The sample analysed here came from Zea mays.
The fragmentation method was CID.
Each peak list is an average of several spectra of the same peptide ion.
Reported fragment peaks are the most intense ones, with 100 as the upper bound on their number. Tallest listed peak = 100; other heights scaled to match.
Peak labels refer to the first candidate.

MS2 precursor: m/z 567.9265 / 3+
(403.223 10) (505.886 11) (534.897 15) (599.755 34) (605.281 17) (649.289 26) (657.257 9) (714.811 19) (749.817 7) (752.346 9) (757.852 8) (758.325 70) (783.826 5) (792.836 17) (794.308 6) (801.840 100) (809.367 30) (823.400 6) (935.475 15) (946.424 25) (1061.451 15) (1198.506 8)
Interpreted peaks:
403.223: y3
505.886: y13+++
534.897: y14+++
599.755: y10++
605.281: y5
649.289: y11++
714.811: y12++
749.817: y13-NH3++
752.346: y6
758.325: y13++
792.836: y14-H2O++
801.840: y14++
809.367: y7
946.424: y8
1061.451: y9
1198.506: y10
Shortlist:
1. VSSMVHDHGFSDLDR	0.99
Elemental formula: C71H108N22O25S; Monoisotopic mass: 1700.7577 Da; Share of listed intensity explained: 89%